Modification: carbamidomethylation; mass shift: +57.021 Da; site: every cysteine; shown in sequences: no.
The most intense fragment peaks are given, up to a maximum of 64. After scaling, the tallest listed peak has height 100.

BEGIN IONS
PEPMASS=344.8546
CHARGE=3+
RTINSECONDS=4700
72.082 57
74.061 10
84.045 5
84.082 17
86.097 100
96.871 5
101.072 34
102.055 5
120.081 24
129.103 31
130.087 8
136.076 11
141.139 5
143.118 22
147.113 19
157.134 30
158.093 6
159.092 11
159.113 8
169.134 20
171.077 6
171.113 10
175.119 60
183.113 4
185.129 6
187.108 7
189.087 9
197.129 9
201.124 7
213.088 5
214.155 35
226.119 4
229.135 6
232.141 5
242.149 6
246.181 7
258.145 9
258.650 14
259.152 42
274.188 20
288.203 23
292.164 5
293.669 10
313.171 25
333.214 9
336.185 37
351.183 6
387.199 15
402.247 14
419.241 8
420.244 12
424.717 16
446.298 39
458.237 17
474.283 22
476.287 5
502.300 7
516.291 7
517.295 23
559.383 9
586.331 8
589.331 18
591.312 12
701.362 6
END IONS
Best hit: ALFDKAPDR
Conf.: 99%
Chemical formula: C46H73N13O14; Calculated mass: 1031.5400 Da; Error: +1.9 ppm; Matched intensity: 31%; Backbone bonds with an ion: 6 of 8; Precursor neutral mass: 1031.542 Da; Cleavage: one end was not made by the enzyme
Peak assignments:
175.119 y1
387.199 y3
458.237 y4
586.331 y5
293.669 y5++
701.362 y6
351.183 y6++
424.717 y7++
185.129 b2
158.093 y1-NH3
157.134 a2
84.082 imm(K-NH3)
86.097 imm(L/I)
120.081 imm(F)

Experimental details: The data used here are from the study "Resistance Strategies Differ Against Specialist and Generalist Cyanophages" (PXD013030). Experimental condition: organism: Synechococcus; treatment: cyanophage infection. Digestion was done with trypsin. Recorded with HCD fragmentation (instrument: Q Exactive).